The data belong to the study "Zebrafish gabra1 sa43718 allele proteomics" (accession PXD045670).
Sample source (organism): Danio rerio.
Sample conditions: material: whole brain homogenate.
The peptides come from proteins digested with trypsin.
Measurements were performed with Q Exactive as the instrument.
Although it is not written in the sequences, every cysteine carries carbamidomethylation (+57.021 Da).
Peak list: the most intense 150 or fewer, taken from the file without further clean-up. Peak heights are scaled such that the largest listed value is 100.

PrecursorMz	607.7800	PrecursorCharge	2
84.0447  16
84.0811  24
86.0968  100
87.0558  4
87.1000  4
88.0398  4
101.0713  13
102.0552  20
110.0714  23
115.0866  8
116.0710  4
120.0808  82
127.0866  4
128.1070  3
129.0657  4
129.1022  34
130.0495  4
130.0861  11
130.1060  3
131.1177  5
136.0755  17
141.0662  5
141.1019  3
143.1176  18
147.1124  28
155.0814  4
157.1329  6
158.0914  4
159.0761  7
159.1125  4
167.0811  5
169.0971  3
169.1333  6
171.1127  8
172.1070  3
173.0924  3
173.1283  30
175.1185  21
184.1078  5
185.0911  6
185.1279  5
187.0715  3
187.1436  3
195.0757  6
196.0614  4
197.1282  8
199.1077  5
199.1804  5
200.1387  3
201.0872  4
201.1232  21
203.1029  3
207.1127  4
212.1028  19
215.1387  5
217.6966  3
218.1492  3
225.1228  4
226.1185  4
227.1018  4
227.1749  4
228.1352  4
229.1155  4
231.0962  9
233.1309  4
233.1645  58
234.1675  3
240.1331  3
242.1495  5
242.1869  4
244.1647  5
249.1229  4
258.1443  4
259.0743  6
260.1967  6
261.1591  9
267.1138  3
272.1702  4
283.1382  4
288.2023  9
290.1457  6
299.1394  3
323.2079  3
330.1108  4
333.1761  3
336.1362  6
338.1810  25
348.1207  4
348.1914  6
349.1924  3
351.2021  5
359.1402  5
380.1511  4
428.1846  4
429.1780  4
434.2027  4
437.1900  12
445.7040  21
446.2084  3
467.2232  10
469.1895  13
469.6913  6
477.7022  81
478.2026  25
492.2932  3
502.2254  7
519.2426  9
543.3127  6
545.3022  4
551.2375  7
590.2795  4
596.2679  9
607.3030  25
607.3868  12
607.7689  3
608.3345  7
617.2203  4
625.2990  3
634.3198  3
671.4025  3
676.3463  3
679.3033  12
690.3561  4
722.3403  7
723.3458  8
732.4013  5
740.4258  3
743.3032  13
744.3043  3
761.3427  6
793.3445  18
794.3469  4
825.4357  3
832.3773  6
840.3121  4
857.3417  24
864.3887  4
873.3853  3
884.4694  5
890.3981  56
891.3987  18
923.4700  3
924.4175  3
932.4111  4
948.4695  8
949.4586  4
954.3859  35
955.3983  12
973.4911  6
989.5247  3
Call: LFPNM(+15.99)EEYR
Match probability: 99%
Modifications: oxidation on M5 | Molecular formula: C54H79N13O17S | Calculated monoisotopic mass: 1213.5438 Da | Precursor mass error: +1.4 ppm | Bonds covered: 8 of 8 | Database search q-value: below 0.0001 | Organism: Danio rerio | Precursor neutral mass: 1213.545 Da | Order taken from the database: none
Fragment ions:
ion	m/z
imm E-H2O	84.0447
imm L/I	86.0968
imm N	87.0558
imm L/I 13C	87.1000
imm E	102.0552
imm F	120.0808
imm Y	136.0755
y1-NH3+	158.0914
y1+	175.1185
int PN-CO	184.1078
int PN	212.1028
a2+	233.1645
a2+ 13C	234.1675
b2+	261.1591
y2+	338.1810
int PNM(+15.99)	359.1402
y6++	429.1780
y7-CH4SO++	445.7040
y7-CH4SO++ 13C	446.2084
y3+	467.2232
y7-NH3++	469.1895
y7-NH3++ 13C	469.6913
y7++	477.7022
y7++ 13C	478.2026
y8++	551.2375
y4+	596.2679
int PNM(+15.99)EE	617.2203
y5-CH4SO+	679.3033
y5+	743.3032
y5+ 13C	744.3043
y6-CH4SO+	793.3445
y6-CH4SO+ 13C	794.3469
y6-NH3+	840.3121
y6+	857.3417
y7-CH4SO+	890.3981
y7-CH4SO+ 13C	891.3987
y7+	954.3859